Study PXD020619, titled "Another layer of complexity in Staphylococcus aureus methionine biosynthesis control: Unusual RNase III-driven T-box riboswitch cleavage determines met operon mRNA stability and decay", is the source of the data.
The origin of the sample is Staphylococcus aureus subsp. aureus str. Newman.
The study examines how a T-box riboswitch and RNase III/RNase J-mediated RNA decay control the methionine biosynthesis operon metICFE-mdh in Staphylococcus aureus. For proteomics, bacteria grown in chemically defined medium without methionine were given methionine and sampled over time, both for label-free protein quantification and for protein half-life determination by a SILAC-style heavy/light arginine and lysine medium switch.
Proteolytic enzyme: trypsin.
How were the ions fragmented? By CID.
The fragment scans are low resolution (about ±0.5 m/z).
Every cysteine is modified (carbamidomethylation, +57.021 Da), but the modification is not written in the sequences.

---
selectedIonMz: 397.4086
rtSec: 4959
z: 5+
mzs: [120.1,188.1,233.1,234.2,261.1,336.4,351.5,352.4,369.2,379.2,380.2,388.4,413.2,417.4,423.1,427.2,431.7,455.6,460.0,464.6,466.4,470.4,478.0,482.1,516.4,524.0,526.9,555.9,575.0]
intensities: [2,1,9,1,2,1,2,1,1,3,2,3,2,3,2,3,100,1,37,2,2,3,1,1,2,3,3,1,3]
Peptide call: FIGPHLEHLDMFGDKVK
Reliability: good
Calculated monoisotopic mass: 1982.0084 Da | Precursor error: -0.9 ppm | Matched intensity: 9% | Bond coverage: 3 of 16 | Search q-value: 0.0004 | Species: Staphylococcus aureus | Observed mass: 1982.007 Da | Residues whose order the peaks leave open: F1-I2, G3-H8, D10-K17
Peaks accounted for:
470.4: y8++
526.9: y9++
261.1: b2
233.1: a2